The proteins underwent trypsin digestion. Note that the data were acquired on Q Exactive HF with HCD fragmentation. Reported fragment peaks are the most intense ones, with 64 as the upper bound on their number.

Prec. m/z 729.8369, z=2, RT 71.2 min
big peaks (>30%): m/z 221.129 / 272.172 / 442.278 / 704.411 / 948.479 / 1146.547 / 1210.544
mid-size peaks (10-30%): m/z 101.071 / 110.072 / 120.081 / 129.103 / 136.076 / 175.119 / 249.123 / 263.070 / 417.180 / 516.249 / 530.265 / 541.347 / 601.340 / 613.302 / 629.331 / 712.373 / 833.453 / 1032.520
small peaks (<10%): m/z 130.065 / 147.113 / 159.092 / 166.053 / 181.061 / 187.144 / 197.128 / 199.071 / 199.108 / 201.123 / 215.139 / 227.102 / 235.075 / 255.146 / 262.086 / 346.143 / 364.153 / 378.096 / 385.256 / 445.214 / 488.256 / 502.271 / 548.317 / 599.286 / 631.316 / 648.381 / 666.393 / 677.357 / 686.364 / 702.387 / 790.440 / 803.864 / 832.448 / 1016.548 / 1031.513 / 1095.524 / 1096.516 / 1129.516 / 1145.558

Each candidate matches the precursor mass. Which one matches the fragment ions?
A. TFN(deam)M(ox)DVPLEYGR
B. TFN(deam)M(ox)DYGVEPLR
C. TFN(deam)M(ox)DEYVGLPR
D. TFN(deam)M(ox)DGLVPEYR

C
Ion matches (b and y): 7 for A, 8 for B, 12 for C and 7 for D.

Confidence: 99%
Assignments: {"immonium F": 120.08, "immonium Y": 136.08, "y1": 175.12, "a2": 221.13, "internal-N(deam)M(ox)-CO": 235.08, "b2": 249.12, "y2-NH3": 255.15, "internal-N(deam)M(ox)": 263.07, "y2": 272.17, "b3-H2O": 346.14, "b3": 364.15, "internal-N(deam)M(ox)D": 378.10, "y3": 385.26, "y4": 442.28, "y5": 541.35, "y6": 704.41, "y7": 833.45, "y8": 948.48, "y9-CH4SO": 1031.51, "y9-CH4SO M+1": 1032.52, "y9": 1095.52, "y10-CH4SO": 1146.55, "y10": 1210.54}